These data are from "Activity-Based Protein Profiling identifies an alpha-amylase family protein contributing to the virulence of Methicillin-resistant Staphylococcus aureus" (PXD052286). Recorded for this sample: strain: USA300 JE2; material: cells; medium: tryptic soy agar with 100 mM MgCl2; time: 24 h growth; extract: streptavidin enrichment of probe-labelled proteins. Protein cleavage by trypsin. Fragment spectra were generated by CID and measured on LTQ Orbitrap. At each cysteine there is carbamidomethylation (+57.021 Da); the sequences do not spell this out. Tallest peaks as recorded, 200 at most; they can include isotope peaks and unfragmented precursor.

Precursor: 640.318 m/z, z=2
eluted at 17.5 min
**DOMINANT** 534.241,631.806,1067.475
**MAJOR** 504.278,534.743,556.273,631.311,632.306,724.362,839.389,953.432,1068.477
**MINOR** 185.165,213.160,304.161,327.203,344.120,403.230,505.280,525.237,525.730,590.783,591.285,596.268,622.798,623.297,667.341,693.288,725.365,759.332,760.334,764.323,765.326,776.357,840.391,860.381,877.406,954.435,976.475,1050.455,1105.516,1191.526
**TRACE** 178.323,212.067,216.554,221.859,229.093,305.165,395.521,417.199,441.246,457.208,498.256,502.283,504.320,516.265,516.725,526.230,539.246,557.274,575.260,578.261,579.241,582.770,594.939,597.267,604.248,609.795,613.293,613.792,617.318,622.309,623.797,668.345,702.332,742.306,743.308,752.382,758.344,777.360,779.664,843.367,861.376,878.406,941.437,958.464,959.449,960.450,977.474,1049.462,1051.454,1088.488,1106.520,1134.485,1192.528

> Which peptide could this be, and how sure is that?
VINNDGYTVER [high, 99%]

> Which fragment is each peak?
1067.48 is y9; 631.81 is precursor-17^2; 534.24 is y9^2; 724.36 is y6; 1068.48 is y9 isotope; 504.28 is y4; 839.39 is y7; 953.43 is y8; 556.27 is b5; 631.31 is precursor-18^2; 632.31 is precursor-17^2 isotope; 534.74 is y9^2 isotope; 304.16 is y2; 725.37 is y6 isotope; 590.78 is y10^2; 759.33 is b7-17; 403.23 is y3; 954.44 is y8 isotope; 776.36 is b7; 667.34 is y5; 840.39 is y7 isotope; 976.48 is b9; 1050.46 is y9-17; 596.27 is b6-17; 591.29 is y10^2 isotope; 525.73 is y9-17^2; 505.28 is y4 isotope; 213.16 is b2; 877.41 is b8; 344.12 is internal NND; 760.33 is b7-17 isotope; 185.17 is a2; 860.38 is b8-17; 327.20 is b3; 525.24 is y9-18^2; 1105.52 is b10; 441.25 is b4; 229.09 is internal NN; 539.25 is b5-17; 526.23 is y9-17^2 isotope; 959.45 is b9-17; 958.46 is b9-18; 1088.49 is b10-17; 557.27 is b5 isotope; 1049.46 is y9-18; 668.35 is y5 isotope; 777.36 is b7 isotope; 1051.45 is y9-17 isotope; 977.47 is b9 isotope; 878.41 is b8 isotope; 960.45 is b9-17 isotope; 758.34 is b7-18; 597.27 is b6-17 isotope; 1106.52 is b10 isotope; 305.17 is y2 isotope; 613.29 is b6

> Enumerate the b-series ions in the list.
b2, b3, b4, b5, b6, b7, b8, b9 and b10.